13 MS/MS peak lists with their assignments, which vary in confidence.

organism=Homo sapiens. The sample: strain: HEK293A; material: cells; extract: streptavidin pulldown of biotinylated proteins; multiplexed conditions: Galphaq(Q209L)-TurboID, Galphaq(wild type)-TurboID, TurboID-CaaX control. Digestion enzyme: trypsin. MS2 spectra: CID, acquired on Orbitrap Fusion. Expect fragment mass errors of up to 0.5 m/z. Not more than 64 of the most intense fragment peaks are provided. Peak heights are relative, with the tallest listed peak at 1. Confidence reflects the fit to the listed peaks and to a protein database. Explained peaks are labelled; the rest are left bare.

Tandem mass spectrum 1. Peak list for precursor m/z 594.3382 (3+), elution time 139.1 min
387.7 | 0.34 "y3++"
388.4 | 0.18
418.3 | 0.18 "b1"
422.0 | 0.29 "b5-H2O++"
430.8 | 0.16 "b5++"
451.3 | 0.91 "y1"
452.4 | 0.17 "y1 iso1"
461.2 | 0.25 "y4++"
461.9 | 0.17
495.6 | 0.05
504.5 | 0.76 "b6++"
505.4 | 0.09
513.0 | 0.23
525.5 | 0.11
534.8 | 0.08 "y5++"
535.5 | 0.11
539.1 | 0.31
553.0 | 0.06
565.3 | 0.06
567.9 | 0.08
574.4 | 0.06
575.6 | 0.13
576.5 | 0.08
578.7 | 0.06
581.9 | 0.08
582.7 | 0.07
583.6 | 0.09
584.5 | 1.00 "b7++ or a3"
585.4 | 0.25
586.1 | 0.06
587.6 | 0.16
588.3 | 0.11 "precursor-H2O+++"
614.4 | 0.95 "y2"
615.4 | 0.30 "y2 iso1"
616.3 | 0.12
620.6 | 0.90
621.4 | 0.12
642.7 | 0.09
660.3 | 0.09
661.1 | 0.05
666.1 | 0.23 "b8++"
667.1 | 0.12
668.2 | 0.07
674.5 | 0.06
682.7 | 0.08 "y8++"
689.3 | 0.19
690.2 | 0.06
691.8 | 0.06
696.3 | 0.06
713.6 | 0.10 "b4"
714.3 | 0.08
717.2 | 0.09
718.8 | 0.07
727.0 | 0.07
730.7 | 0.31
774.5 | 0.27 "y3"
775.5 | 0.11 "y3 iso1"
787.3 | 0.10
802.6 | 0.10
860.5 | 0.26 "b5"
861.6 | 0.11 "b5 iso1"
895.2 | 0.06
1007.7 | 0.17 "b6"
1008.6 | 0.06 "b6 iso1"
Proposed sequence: [TMTpro]-LPPTFFC[Carbamidomethyl]YK[TMTpro]
Match confidence: secure, 99%
Theoretical neutral mass: 1779.9879 Da; Backbone bonds with an ion: 6 of 8; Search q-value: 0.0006; Observed mass: 1779.993 Da

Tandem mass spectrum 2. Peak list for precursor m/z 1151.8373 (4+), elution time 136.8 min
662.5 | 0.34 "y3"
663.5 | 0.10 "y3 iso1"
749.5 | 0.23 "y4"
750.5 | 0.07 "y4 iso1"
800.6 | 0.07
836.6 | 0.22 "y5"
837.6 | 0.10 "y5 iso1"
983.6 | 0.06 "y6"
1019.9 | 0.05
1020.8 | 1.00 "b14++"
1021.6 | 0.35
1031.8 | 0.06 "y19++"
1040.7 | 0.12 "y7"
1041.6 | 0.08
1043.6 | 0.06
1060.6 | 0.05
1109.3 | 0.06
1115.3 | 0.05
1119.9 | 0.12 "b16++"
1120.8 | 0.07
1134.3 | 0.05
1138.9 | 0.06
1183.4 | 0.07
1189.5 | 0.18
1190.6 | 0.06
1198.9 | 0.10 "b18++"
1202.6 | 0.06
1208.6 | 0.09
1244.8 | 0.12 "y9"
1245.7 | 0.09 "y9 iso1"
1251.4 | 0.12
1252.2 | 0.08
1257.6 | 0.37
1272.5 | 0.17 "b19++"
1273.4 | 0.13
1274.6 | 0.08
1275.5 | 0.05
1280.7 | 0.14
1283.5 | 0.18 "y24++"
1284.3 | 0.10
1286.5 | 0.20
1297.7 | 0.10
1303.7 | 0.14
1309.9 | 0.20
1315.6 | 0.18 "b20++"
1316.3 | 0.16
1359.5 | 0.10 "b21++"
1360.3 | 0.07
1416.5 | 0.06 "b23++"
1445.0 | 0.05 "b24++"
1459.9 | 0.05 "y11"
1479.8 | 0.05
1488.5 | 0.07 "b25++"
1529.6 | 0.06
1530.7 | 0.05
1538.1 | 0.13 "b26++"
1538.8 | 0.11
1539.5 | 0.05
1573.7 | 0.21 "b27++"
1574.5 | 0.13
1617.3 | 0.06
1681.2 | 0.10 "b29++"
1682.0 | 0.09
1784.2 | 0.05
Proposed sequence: [TMTpro]-TFGGFASSSFGEQK[TMTpro]PTGTFSSGGGSVASQGFGFSSPNK[TMTpro]
Match confidence: probable, 90%
Theoretical neutral mass: 4603.3077 Da; Backbone bonds with an ion: 17 of 37; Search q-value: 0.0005; Observed mass: 4603.320 Da

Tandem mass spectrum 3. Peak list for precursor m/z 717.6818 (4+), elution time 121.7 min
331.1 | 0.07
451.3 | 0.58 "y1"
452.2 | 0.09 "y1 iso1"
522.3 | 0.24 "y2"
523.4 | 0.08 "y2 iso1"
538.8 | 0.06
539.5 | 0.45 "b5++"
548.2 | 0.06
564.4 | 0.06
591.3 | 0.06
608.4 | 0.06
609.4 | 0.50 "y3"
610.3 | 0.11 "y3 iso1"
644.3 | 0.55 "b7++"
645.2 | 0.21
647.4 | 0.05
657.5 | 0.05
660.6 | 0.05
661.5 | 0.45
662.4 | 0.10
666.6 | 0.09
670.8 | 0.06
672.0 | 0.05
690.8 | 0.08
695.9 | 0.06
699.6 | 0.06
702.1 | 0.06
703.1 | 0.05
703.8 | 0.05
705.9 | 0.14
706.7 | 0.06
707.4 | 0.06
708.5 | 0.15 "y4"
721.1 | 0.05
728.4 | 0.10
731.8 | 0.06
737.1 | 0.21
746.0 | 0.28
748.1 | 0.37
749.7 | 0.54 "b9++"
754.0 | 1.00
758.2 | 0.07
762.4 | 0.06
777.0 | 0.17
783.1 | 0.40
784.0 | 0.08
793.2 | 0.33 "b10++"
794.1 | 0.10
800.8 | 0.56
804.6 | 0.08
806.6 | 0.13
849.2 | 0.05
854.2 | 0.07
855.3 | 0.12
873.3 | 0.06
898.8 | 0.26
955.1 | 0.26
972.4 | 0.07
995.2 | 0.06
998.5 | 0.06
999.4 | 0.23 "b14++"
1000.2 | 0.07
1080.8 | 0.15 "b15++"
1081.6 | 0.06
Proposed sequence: [TMTpro]-IGVAK[TMTpro]PLPLSPEEGYVSAK[TMTpro]
Match confidence: secure, 99%
Theoretical neutral mass: 2866.6990 Da; Backbone bonds with an ion: 9 of 18; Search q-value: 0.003; Observed mass: 2866.698 Da

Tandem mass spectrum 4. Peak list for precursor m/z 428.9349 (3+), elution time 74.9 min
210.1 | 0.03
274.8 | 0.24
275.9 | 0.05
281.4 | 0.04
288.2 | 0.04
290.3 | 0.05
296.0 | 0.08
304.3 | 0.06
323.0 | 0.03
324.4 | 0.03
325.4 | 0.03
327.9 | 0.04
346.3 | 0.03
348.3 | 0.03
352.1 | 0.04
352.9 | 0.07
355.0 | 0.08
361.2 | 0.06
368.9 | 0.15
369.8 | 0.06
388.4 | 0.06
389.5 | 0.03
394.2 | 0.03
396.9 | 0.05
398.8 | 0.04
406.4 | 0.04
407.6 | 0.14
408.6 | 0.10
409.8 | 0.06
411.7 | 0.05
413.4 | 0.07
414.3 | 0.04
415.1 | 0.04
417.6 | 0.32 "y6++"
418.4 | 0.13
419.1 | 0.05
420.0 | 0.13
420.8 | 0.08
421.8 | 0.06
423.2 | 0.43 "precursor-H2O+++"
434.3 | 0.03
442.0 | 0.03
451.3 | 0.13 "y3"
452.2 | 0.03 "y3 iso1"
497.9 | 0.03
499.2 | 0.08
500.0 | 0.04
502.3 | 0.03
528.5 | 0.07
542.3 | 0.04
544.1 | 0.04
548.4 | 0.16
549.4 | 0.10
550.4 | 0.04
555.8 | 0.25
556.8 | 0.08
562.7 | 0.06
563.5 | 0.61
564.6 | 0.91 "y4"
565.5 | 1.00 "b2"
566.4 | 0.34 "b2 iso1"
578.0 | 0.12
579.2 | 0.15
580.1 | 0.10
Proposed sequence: [TMTpro]-FLRLYLR
Match confidence: uncertain, 55%
Observed mass: 1283.783 Da

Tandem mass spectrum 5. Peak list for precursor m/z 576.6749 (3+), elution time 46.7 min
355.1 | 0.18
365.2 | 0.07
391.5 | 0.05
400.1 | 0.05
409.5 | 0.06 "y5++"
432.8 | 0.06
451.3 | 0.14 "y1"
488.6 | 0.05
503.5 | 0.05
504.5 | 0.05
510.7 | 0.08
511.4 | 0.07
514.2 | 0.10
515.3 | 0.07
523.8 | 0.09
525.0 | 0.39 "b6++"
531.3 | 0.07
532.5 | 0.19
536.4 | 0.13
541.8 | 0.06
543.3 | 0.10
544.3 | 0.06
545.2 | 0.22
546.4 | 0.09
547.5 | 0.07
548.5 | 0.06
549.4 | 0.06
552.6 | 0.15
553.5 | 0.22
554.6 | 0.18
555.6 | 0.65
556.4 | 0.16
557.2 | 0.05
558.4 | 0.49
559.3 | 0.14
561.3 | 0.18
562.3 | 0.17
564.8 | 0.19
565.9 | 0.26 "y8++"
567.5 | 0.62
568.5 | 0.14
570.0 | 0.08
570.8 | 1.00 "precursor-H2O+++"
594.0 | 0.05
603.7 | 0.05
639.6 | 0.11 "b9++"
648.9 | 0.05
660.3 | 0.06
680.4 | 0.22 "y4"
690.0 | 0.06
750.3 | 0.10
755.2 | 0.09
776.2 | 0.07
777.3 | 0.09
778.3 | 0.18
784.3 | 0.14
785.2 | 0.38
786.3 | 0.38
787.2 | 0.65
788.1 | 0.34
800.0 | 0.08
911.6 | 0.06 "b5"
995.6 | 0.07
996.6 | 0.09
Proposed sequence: [TMTpro]-RHEAIHTGAK[TMTpro]
Match confidence: probable, 90%
Theoretical neutral mass: 1727.0088 Da; Backbone bonds with an ion: 4 of 9; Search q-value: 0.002; Observed mass: 1727.003 Da

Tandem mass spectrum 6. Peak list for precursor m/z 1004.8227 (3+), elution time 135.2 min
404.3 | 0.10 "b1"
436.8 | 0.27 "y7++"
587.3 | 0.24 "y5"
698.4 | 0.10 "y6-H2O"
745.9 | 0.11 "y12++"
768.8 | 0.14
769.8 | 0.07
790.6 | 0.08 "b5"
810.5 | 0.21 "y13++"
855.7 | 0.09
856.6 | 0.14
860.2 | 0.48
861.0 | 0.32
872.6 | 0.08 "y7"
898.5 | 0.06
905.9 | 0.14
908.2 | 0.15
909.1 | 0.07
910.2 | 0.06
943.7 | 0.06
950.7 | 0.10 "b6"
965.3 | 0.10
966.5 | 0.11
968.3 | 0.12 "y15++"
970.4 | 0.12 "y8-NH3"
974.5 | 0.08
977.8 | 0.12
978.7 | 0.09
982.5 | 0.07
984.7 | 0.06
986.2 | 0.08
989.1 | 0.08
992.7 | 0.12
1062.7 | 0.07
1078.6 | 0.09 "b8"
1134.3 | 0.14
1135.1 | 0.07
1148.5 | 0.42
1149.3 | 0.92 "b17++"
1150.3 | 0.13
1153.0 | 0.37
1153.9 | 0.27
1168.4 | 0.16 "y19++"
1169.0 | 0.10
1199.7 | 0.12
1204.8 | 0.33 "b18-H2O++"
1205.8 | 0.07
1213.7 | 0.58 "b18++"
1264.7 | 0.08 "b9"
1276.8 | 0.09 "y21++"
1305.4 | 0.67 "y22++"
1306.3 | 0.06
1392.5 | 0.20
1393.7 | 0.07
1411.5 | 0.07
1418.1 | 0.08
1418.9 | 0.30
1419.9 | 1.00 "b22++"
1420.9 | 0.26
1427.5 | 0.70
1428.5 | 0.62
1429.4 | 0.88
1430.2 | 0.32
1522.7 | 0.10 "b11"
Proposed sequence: [TMTpro]-VGSELC[Carbamidomethyl]AGWEEQFEVDREPSLDR
Match confidence: secure, 99%
Theoretical neutral mass: 3011.4256 Da; Backbone bonds with an ion: 13 of 22; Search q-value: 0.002; Observed mass: 3011.446 Da

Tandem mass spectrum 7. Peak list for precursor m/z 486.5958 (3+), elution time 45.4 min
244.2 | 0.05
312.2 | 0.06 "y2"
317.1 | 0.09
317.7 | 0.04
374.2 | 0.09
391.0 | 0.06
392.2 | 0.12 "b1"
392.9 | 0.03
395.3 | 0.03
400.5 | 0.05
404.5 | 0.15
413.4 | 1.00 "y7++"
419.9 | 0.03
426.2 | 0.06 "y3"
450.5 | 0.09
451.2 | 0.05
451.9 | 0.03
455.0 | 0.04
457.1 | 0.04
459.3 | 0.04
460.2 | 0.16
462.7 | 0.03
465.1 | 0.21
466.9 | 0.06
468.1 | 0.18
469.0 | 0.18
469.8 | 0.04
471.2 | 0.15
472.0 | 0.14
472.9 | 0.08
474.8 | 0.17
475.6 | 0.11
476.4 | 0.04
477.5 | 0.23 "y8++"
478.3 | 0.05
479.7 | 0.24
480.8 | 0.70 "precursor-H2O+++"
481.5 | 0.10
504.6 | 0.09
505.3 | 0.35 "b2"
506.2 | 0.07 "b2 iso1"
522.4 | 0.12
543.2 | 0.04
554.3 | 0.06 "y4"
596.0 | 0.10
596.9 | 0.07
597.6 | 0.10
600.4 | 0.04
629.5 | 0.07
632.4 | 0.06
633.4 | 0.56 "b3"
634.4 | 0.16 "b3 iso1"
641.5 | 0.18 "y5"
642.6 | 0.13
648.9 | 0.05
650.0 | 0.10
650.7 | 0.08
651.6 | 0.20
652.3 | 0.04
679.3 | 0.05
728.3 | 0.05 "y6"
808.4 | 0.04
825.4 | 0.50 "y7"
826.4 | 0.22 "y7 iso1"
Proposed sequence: [TMTpro]-SLQPSSQNHR
Match confidence: secure, 99%
Theoretical neutral mass: 1456.7707 Da; Backbone bonds with an ion: 8 of 9; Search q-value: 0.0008; Observed mass: 1456.766 Da

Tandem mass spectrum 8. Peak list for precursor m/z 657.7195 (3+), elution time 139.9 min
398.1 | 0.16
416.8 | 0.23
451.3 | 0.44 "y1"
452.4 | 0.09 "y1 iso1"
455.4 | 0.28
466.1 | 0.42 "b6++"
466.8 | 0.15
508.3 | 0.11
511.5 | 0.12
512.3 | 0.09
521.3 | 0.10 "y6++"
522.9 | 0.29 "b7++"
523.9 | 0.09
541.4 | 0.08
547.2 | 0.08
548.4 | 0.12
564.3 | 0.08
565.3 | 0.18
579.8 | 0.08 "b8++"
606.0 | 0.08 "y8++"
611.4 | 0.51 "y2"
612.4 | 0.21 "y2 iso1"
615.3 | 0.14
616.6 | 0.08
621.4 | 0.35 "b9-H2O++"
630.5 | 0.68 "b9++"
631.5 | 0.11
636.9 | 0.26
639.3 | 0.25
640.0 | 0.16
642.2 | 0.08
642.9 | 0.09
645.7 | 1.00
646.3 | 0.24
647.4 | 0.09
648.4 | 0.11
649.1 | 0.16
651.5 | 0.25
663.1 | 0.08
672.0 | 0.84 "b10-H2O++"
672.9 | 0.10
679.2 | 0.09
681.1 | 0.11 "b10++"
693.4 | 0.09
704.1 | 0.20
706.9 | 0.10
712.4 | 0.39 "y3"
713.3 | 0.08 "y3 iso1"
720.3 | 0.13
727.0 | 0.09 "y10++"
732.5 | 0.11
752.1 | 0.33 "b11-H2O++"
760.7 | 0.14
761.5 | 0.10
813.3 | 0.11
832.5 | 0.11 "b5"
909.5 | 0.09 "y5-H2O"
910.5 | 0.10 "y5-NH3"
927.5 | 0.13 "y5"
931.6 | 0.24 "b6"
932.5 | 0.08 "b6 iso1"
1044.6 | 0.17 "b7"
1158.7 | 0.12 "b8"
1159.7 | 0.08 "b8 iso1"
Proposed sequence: [TMTpro]-ITLEAVLNTTC[Carbamidomethyl]K[TMTpro]
Match confidence: secure, 99%
Theoretical neutral mass: 1970.1367 Da; Backbone bonds with an ion: 9 of 11; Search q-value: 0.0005; Observed mass: 1970.137 Da

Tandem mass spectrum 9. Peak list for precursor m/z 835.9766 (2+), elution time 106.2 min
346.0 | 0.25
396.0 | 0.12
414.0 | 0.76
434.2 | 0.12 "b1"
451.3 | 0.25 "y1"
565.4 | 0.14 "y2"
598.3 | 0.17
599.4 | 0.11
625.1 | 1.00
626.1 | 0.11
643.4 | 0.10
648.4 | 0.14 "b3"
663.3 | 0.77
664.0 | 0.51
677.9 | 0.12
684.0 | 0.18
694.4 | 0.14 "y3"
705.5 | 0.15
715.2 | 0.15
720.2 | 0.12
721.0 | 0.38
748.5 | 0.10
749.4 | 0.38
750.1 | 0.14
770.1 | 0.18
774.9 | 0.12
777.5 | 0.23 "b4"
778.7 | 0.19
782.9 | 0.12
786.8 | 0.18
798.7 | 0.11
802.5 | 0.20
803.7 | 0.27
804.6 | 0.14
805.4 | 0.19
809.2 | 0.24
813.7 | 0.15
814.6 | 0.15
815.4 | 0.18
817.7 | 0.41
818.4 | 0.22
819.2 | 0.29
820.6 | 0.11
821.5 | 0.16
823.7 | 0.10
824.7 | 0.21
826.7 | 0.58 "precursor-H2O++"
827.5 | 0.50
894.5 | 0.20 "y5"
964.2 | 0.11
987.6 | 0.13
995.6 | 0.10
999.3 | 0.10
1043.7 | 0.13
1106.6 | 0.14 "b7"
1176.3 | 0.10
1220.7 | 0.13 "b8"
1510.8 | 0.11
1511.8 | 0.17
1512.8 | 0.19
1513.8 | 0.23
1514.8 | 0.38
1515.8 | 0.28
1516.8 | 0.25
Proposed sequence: [TMTpro]-ETIESLENK[TMTpro]
Match confidence: probable, 90%
Theoretical neutral mass: 1669.9384 Da; Backbone bonds with an ion: 6 of 8; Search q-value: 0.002; Observed mass: 1669.939 Da

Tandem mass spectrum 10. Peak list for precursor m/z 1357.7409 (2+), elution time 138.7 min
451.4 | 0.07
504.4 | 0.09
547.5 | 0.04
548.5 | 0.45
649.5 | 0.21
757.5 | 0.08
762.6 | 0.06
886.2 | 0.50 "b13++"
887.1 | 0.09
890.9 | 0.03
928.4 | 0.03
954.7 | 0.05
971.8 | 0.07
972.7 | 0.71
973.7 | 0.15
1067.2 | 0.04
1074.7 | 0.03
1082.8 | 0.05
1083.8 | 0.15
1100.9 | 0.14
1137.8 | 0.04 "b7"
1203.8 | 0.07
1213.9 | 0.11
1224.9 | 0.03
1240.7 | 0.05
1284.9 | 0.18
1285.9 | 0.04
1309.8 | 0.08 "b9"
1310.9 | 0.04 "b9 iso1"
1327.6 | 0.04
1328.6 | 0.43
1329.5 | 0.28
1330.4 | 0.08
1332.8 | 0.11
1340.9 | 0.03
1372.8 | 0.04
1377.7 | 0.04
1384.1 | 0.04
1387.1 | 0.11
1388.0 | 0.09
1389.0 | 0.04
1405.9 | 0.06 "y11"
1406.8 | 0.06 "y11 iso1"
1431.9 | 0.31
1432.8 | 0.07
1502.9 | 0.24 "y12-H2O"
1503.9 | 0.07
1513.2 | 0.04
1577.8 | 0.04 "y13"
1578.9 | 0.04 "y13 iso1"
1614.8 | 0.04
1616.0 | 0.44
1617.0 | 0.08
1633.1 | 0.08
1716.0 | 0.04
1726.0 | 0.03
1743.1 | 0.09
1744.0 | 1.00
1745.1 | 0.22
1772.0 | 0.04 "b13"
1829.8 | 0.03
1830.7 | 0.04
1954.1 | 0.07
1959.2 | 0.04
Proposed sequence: [TMTpro]-HIEVQILGDQYGNILHLYER
Match confidence: uncertain, 60%
Observed mass: 2713.467 Da

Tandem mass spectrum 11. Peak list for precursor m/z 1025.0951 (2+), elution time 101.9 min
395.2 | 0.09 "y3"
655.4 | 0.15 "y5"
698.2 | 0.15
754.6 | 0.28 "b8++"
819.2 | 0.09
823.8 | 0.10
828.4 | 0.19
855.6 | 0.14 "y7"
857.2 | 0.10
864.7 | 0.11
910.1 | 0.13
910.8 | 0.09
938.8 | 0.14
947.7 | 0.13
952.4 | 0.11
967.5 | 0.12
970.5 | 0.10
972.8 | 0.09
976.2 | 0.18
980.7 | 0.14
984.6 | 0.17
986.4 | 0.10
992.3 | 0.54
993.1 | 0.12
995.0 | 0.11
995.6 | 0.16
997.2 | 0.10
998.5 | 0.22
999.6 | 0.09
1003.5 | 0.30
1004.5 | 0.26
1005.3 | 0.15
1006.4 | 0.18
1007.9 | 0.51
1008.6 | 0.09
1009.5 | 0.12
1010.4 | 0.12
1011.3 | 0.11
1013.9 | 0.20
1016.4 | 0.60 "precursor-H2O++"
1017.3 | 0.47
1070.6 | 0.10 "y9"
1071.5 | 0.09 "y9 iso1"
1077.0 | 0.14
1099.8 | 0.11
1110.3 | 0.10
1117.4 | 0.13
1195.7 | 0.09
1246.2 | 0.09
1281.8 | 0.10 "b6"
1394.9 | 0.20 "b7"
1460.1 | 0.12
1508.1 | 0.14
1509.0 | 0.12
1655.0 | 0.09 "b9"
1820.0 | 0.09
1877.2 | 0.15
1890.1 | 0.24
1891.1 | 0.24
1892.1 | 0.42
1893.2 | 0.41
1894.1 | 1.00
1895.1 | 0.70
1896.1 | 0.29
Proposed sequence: [TMTpro]-QNK[TMTpro]TNSILFYGR
Match confidence: probable, 90%
Theoretical neutral mass: 2048.1664 Da; Backbone bonds with an ion: 6 of 11; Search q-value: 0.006; Observed mass: 2048.176 Da

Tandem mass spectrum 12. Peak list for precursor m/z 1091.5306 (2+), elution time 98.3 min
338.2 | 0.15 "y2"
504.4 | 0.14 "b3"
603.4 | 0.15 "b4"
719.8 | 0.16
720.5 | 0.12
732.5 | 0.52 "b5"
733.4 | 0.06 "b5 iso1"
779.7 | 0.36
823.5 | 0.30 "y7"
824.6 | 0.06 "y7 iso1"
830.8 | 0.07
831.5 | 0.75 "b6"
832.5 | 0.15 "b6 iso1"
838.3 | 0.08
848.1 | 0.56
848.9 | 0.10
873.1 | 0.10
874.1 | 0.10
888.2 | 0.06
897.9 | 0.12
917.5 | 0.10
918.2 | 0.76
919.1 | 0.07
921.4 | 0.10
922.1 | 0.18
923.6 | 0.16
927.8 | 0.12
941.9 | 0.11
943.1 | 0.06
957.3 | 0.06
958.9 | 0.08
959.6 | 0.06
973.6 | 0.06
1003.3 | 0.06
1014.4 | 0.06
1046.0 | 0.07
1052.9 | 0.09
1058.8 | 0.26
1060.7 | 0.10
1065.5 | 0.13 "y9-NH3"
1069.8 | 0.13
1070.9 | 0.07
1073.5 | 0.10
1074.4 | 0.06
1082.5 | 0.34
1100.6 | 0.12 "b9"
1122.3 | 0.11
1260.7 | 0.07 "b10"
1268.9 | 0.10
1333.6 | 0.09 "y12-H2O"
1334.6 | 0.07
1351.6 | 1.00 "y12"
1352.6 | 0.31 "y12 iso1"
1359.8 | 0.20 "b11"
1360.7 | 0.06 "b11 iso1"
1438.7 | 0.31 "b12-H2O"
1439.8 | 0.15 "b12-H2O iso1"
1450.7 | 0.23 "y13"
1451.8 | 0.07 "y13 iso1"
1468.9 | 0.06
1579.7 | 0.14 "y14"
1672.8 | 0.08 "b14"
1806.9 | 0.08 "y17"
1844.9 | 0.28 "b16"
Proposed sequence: [TMTpro]-AGAVEVPGDC[Carbamidomethyl]VPSEGDYR
Match confidence: secure, 99%
Theoretical neutral mass: 2181.0333 Da; Backbone bonds with an ion: 10 of 17; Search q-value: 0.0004; Observed mass: 2181.047 Da

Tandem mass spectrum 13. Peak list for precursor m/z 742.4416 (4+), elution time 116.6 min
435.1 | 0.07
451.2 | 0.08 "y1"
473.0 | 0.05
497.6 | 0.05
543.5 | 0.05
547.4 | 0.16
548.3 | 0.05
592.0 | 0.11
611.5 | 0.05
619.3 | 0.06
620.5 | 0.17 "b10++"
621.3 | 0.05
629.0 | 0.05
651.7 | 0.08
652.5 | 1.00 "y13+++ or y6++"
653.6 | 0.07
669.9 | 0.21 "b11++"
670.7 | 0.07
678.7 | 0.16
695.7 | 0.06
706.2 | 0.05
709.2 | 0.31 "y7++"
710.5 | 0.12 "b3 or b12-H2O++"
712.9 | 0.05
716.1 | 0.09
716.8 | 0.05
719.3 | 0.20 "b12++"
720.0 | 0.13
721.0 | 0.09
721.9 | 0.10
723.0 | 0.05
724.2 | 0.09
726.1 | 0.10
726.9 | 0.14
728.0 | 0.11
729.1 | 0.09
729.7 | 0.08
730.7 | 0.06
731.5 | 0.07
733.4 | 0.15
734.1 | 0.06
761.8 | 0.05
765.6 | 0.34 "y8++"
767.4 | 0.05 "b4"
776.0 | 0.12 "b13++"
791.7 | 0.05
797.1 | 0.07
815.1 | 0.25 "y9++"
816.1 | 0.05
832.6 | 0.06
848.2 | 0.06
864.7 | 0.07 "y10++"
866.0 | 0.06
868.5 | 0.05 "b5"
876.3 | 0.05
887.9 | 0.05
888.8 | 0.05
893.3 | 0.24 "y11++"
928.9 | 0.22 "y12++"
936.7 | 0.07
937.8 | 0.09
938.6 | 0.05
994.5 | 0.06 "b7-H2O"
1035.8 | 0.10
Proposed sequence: [TMTpro]-YLEGTGSVAGVVLLPEGHK[TMTpro]K[TMTpro]
Match confidence: secure, 99%
Theoretical neutral mass: 2965.7422 Da; Backbone bonds with an ion: 9 of 19; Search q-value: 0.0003; Observed mass: 2965.737 Da